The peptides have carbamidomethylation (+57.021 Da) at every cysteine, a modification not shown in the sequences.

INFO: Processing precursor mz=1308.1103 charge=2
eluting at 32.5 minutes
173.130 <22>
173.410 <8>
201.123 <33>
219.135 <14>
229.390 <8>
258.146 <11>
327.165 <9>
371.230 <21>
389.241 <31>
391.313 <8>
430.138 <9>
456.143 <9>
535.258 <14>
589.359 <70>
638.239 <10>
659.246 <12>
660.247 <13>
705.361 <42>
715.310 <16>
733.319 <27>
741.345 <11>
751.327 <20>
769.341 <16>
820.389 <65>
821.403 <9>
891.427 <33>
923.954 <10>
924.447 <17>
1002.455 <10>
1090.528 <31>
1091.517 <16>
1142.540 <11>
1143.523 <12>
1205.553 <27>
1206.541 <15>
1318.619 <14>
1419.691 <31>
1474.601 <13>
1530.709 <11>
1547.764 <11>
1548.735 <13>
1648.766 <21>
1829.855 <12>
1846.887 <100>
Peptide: LSGSSSSYPTTQTLDAQAN[Deamidated]GLCLDK
Probability: 0.99
Close rivals: none in contention
Elemental formula: C108H175N29O44S
Explained intensity: 61%
Backbone bonds with an ion: 13 of 24
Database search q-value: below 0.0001
From protein: Septum formation-related domain-containing protein (FEAC_27440, A0A0D8FRB0)
Neutral mass: 2614.206 Da
Order not shown by the fragments: L1-S2, S4-Y8, P9-T10, A16-Q17, G20-L21, C22-K25
Fragment assignments:
173.130 a(2)+
201.123 b(2)+
258.146 b(3)+
327.165 b(4)-H2O+
535.258 y(4)+
705.361 y(6)+
741.345 a(8)+
751.327 b(8)-H2O+
769.341 b(8)+
820.389 y(7)+
891.427 y(8)+
923.954 y(17)++
1002.455 y(9)-NH3+
1090.528 y(10)+
1205.553 y(11)+
1318.619 y(12)+
1419.691 y(13)+
1530.709 y(14)-NH3+
1547.764 y(14)+
1648.766 y(15)+
1829.855 y(17)-NH3+
1846.887 y(17)+

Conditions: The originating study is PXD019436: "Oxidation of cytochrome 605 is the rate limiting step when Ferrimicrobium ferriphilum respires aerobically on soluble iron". The sample material stems from Ferrimicrobium acidiphilum DSM 19497. The sample: strain: DSM 19497; material: cells. Protein digestion was performed with trypsin. The mass spectrometer used was Orbitrap Fusion, with HCD as the fragmentation method.